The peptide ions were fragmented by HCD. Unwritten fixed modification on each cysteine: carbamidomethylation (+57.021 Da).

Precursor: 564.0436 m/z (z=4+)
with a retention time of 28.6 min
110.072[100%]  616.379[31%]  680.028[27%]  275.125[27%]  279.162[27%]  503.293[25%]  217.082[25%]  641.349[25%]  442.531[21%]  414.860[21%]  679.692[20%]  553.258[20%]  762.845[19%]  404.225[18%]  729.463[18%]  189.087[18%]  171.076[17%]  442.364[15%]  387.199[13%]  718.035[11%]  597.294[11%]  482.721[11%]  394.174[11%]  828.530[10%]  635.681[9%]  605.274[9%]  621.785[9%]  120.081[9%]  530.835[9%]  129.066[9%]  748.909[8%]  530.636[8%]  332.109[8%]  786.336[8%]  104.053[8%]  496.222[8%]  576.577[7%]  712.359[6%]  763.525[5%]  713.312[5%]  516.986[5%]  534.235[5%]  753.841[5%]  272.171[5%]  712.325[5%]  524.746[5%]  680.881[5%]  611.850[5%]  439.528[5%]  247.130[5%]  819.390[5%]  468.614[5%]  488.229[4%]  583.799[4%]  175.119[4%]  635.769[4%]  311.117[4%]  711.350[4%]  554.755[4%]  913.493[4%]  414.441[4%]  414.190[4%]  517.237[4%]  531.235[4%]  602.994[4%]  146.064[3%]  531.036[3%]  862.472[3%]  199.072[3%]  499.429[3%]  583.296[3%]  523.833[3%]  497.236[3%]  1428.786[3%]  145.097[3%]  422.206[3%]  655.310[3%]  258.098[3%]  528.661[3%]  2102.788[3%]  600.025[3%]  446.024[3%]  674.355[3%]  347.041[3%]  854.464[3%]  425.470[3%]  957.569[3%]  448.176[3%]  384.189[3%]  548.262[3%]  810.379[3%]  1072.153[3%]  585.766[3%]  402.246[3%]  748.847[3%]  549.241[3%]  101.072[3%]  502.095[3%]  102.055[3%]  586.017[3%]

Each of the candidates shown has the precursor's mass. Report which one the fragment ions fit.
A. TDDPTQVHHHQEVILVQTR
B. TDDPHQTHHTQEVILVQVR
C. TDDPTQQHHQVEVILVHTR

A: TDDPTQVHHHQEVILVQTR. Matched fragment ions of the b and y series: 18 for A, 7 for B and 8 for C.

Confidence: 0.99
Interpreted peaks: 110.07 (immonium H); 616.38 (y5); 680.03 (y17 3+ M+1); 275.13 (int(HH)); 503.29 (y4); 217.08 (b2); 641.35 (y16 3+); 679.69 (y17 3+); 762.85 (b13 2+); 404.23 (y3); 729.46 (y6); 189.09 (a2); 387.20 (y3-NH3); 718.04 (y18 3+); 828.53 (y7); 748.91 (y12 2+); 332.11 (b3); 713.31 (b12 2+); 753.84 (b13-H2O 2+); 611.85 (y10 2+); 247.13 (int(HH-CO)); 819.39 (b14 2+); 175.12 (y1); 862.47 (y14 2+); 199.07 (b2-H2O); 957.57 (y8); 810.38 (b14-H2O 2+); 101.07 (immonium Q); 102.06 (immonium E)